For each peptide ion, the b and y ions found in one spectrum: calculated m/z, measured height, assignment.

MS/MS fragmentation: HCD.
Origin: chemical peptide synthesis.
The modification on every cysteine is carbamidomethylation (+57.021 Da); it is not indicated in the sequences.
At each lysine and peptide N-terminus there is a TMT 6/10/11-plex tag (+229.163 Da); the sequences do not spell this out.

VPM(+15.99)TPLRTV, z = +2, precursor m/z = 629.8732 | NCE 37
<peaks>
(219.134 4%) y2
(329.239 100%) b1
(375.235 1%) y3
(426.291 1%) b2
(465.758 4%) y8++
(520.810 4%) b7++
(571.334 1%) b8++
(573.327 3%) b3
(585.372 28%) y5
(674.374 7%) b4
(686.420 4%) y6
(884.511 1%) b6
(930.508 19%) y8
(1040.612 7%) b7
</peaks>

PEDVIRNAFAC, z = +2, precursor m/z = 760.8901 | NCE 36
<peaks>
(179.048 49%) y1
(250.086 33%) y2
(397.154 9%) y3
(456.266 23%) b2
(468.191 2%) y4
(470.277 22%) b6++
(527.298 17%) b7++
(562.817 20%) b8++
(571.292 100%) b3
(582.234 1%) y5
(636.351 55%) b9++
(670.361 36%) b4
(671.869 56%) b10++
(738.335 9%) y6
(783.445 27%) b5
(851.419 7%) y7
(939.546 2%) b6
(950.488 62%) y8
(1065.515 15%) y9
(1124.626 2%) b8
(1194.557 3%) y10
(1271.695 2%) b9
(1342.732 3%) b10
</peaks>

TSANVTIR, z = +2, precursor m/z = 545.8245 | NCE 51
<peaks>
(175.119 87%) y1
(288.203 9%) y2
(331.218 18%) b1
(389.251 5%) y3
(418.250 31%) b2
(488.319 4%) y4
(489.287 49%) b3
(602.362 2%) y5
(603.330 100%) b4
(673.399 3%) y6
(702.398 11%) b5
(760.431 5%) y7
(803.446 2%) b6
</peaks>

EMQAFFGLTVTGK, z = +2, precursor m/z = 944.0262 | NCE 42
<peaks>
(359.213 100%) b1
(376.276 50%) y1
(433.297 44%) y2
(490.253 60%) b2
(534.345 41%) y3
(618.312 97%) b3
(633.413 14%) y4
(689.349 72%) b4
(734.461 15%) y5
(836.417 38%) b5
(847.545 4%) y6
(904.567 10%) y7
(983.486 14%) b6
(1040.507 23%) b7
(1051.635 8%) y8
(1153.591 7%) b8
(1198.703 3%) y9
</peaks>

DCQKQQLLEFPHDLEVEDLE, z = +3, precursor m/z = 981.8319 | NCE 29
<peaks>
(148.060 7%) y1
(261.145 9%) y2
(345.197 7%) b1
(495.776 4%) b4++
(505.228 2%) b2
(559.805 9%) b5++
(604.282 2%) y5
(623.834 22%) b6++
(680.376 29%) b7++
(736.918 38%) b8++
(801.440 98%) b9++
(874.974 100%) b10++
(923.500 13%) b11++
(992.030 16%) b12++
(1049.543 20%) b13++
(1106.085 7%) b14++
(1170.607 13%) b15++
(1195.548 9%) y10
(1220.141 4%) b16++
(1342.176 4%) b18++
</peaks>

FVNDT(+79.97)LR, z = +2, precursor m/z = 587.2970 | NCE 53
<peaks>
(175.119 100%) y1
(288.203 31%) y2
(377.239 86%) b1
(476.307 26%) b2
(590.350 18%) b3
(705.377 14%) b4
</peaks>